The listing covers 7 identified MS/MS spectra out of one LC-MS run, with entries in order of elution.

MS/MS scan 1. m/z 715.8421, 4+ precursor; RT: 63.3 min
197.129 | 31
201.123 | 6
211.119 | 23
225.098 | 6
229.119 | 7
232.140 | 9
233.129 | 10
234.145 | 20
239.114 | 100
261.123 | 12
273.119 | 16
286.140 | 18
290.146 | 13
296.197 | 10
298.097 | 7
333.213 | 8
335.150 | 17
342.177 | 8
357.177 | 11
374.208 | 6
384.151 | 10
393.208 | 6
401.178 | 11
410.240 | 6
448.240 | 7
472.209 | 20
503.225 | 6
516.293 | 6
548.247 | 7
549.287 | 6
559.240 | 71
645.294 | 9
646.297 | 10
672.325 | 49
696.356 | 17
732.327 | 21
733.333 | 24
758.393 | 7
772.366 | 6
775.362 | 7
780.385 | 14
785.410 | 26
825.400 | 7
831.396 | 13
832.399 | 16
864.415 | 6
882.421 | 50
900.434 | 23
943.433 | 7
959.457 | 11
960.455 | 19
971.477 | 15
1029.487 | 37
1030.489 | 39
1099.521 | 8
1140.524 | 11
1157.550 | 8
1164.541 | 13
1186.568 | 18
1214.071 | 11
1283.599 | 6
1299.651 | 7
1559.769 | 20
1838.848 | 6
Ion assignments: 197.129: int PV | 201.123: int LS | 211.119: a2 | 225.098: int SH | 229.119: int VE | 233.129: int PY-CO | 239.114: b2 | 261.123: int PY | 296.197: int PVV | 298.097: int C[+57.0215]H | 335.150: y2 | 342.177: int VNQ | 357.177: int QVE | 374.208: int PYL | 393.208: y6++ | 410.240: int PVVN | 472.209: y3 | 516.293: b5-H2O | 559.240: y4 | 672.325: y5 | 758.393: b7-H2O | 772.366: b13-H2O++ | 780.385: y13++ | 785.410: y6 | 882.421: y7-H2O | 900.434: y7 | 971.477: y8 | 1029.487: b18-H2O++ | 1099.521: y9 | 1164.541: b10 | 1186.568: y10 | 1283.599: b11-H2O | 1299.651: y11 | 1559.769: y13 | 1838.848: y15-H2O
Match: HTPVVNQVEC[+57.0215]HPYLSQADLLSHC[+57.0215]R
Estimated confidence: 90%
Next best: nothing close

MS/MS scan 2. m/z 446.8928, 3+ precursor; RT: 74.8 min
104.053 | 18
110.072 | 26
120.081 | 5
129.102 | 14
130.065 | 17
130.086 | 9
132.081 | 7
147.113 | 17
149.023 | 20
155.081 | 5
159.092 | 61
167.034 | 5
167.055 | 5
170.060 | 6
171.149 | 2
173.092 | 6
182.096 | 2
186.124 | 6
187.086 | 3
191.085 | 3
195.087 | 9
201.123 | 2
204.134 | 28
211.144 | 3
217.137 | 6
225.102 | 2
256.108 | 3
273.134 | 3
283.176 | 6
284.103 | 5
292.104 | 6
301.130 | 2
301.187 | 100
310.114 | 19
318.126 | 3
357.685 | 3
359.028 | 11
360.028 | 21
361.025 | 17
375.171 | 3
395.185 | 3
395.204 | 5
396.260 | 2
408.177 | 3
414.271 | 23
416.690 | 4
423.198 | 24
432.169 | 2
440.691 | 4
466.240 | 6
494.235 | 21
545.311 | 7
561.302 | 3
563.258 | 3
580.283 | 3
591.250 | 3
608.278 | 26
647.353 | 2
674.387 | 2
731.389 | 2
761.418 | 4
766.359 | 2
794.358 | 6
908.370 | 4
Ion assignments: 104.053: imm(M) | 110.072: imm(H) | 129.102: y1-H2O | 130.086: y1-NH3 | 147.113: y1 | 155.081: int PG | 159.092: imm(W) | 186.124: y2-H2O | 195.087: b2 | 204.134: y2 | 211.144: int IP | 273.134: int NW-CO | 283.176: y3-H2O | 292.104: b3-H2O | 301.130: int NW | 301.187: y3 | 310.114: b3 | 318.126: int WM | 357.685: y6-NH3++ | 395.204: a4 | 396.260: y4-H2O | 414.271: y4 | 423.198: b4 | 432.169: int NWM | 466.240: a5 | 494.235: b5 | 545.311: y5 | 580.283: a6 | 591.250: b6-NH3 | 608.278: b6 | 731.389: y6 | 766.359: a7 | 794.358: b7 | 908.370: b8-NH3
Match: HGDLANWMIPGK
Estimated confidence: 99%
Next best: nothing close

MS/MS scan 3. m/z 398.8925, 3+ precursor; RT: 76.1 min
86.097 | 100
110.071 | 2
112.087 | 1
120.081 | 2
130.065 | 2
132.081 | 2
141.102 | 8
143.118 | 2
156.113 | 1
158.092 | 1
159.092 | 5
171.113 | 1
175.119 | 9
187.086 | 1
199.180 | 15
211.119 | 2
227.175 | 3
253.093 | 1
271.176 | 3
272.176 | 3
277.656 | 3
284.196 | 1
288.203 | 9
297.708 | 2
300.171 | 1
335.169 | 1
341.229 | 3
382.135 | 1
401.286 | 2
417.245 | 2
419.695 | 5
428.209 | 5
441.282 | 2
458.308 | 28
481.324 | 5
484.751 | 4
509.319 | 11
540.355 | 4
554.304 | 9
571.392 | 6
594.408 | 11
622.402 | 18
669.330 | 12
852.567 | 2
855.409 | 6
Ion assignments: 86.097: imm(L/I) | 110.071: imm(H) | 112.087: imm(R-NH3) | 158.092: y1-NH3 | 159.092: imm(W) | 175.119: y1 | 199.180: a2 | 227.175: b2 | 253.093: int DH | 271.176: y2-NH3 | 272.176: int LW-CO | 277.656: y4++ | 288.203: y2 | 300.171: int LW | 335.169: y5++ | 382.135: int DHE | 417.245: y3 | 419.695: y6-NH3++ | 428.209: y6++ | 484.751: y7++ | 554.304: y4 | 669.330: y5 | 855.409: y6
Match: IILWDHELR
Estimated confidence: 99%
Next best: nothing close

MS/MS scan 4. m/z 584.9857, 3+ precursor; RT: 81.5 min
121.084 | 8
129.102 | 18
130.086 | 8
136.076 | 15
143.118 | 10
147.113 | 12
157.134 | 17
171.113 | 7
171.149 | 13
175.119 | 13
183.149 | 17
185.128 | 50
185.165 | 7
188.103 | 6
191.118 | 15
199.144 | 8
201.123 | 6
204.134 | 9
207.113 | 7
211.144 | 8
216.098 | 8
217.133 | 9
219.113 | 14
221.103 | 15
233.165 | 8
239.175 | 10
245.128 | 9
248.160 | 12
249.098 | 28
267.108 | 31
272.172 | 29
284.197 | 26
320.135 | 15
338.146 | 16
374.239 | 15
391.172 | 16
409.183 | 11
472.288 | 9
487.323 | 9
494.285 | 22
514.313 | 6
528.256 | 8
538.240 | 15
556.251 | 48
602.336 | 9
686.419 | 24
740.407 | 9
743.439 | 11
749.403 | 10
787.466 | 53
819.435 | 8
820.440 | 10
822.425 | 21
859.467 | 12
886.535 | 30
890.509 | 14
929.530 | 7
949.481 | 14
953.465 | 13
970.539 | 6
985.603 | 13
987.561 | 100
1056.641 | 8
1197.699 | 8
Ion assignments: 129.102: y1-H2O | 130.086: y1-NH3 | 147.113: y1 | 248.160: y2 | 249.098: b2-H2O | 267.108: b2 | 320.135: b3-H2O | 338.146: b3 | 391.172: b4-H2O | 409.183: b4 | 494.285: y8++ | 514.313: int PFIR | 528.256: a5 | 538.240: b5-H2O | 556.251: b5 | 740.407: int PFIRPE | 743.439: y6 | 890.509: y7 | 970.539: y8-NH3 | 987.561: y8 | 1197.699: y10
Match: EHAAFPLPFIRPETK
Estimated confidence: 99%
Next best: nothing close

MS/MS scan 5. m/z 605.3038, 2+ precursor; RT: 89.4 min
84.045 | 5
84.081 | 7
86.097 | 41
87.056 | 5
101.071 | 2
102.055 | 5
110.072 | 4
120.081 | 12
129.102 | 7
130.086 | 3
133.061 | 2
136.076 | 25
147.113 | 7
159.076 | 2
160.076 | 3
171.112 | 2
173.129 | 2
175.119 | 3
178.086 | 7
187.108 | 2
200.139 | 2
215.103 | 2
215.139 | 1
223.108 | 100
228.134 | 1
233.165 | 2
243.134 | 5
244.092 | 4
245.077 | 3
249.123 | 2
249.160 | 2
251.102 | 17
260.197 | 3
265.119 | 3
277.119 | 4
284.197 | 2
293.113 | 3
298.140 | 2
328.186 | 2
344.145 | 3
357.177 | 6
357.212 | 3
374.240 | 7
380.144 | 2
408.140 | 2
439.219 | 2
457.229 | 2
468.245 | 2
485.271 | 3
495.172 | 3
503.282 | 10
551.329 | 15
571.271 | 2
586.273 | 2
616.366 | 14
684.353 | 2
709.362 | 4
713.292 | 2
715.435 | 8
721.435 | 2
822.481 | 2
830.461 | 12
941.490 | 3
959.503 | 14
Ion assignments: 84.045: imm(E-H2O) | 84.081: imm(K-NH3) | 86.097: imm(L/I) | 87.056: imm(N) | 102.055: imm(E) | 129.102: y1-H2O | 130.086: y1-NH3 | 136.076: imm(Y) | 147.113: y1 | 187.108: int DV-CO | 200.139: int NI-CO | 215.103: int DV | 215.139: int LE-CO | 223.108: a2 | 228.134: int NI | 243.134: int LE | 244.092: int EN | 245.077: int ED | 251.102: b2 | 260.197: y2 | 265.119: int YE-CO | 293.113: int YE | 328.186: int DVL | 344.145: int EDV | 357.177: int LEN | 357.212: y3-NH3 | 374.240: y3 | 380.144: b3 | 408.140: int YED | 457.229: int EDVL | 485.271: y4-H2O | 495.172: b4 | 503.282: y4 | 616.366: y5 | 715.435: y6 | 830.461: y7 | 941.490: y8-H2O | 959.503: y8
Match: SYEDVLENIK
Estimated confidence: 99%
Next best: nothing close

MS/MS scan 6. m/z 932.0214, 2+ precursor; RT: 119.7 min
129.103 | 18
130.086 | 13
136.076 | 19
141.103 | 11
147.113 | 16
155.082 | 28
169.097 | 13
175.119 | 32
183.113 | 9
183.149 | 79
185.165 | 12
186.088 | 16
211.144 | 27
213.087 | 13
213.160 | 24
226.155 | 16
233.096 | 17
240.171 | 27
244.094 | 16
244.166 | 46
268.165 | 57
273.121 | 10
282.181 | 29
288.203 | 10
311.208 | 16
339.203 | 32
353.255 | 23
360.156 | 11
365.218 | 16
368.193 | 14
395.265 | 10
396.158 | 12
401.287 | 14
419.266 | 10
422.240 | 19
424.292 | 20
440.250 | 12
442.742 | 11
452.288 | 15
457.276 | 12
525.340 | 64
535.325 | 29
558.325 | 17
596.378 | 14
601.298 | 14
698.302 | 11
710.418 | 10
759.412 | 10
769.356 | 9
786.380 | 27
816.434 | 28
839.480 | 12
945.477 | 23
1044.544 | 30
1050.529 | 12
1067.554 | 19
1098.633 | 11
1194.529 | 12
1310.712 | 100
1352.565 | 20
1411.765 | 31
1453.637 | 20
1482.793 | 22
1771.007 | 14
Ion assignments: 129.103: y1-H2O | 130.086: y1-NH3 | 147.113: y1 | 226.155: y2-H2O | 240.171: a3 | 244.166: y2 | 268.165: b3 | 282.181: int PIA | 339.203: int GPIA | 360.156: int PDF | 424.292: a5 | 452.288: b5 | 525.340: y5 | 535.325: b6-H2O | 596.378: y6 | 601.298: int PDFIQ | 710.418: y7 | 1098.633: y10 | 1310.712: y12 | 1411.765: y13 | 1482.793: y14
Match: IGPIATPDFIQNAPALPK
Estimated confidence: 99%
Next best: nothing close

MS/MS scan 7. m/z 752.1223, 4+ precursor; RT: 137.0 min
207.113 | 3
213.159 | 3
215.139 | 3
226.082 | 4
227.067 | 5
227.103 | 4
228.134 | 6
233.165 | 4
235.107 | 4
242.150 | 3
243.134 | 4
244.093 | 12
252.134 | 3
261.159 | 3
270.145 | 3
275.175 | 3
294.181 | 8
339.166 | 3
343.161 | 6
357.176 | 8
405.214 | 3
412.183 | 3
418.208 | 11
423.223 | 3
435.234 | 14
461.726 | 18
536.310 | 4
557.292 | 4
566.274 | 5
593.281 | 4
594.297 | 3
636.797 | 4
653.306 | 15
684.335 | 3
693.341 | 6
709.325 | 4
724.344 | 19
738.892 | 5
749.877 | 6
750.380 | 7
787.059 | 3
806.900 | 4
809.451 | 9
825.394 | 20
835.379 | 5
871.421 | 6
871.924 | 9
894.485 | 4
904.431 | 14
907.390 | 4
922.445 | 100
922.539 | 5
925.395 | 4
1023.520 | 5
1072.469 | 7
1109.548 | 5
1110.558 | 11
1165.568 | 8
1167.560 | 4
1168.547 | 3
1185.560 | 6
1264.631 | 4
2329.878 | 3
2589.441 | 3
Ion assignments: 207.113: int SF-CO | 226.082: int NE-H2O | 228.134: int LN | 233.165: int FL-CO | 235.107: int SF | 244.093: int NE | 252.134: int PTA-H2O | 261.159: int FL | 270.145: int PTA | 339.166: int LNE-H2O | 343.161: int NEV | 357.176: int LNE | 418.208: y3-NH3 | 435.234: y3 | 461.726: y8++ | 566.274: y4 | 593.281: b11++ | 594.297: b6 | 636.797: b12++ | 653.306: y5 | 684.335: b13-H2O++ | 693.341: b13++ | 709.325: b7 | 724.344: y6 | 749.877: b14++ | 750.380: b14++ isotope | 806.900: b15++ | 825.394: y7 | 871.421: b16++ | 871.924: b16++ isotope | 904.431: y8-H2O | 907.390: b9-H2O | 922.445: y8 | 925.395: b9 | 1072.469: b10 | 1165.568: y11 | 1185.560: b11 | 1264.631: y12
Match: GKEHAADESFLSLLNEVSGVPTASMPYR
Estimated confidence: 99%
Next best: nothing close

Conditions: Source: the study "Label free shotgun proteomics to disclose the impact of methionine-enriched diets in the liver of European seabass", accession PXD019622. The biological material was derived from Dicentrarchus labrax. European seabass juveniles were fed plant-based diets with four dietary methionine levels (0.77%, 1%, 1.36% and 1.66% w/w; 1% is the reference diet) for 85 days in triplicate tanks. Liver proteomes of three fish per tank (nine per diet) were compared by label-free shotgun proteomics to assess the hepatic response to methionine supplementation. Recorded for this sample: material: liver; time: 85 days of feeding. The protein sample was treated with trypsin for digestion. The instrument used was Q Exactive.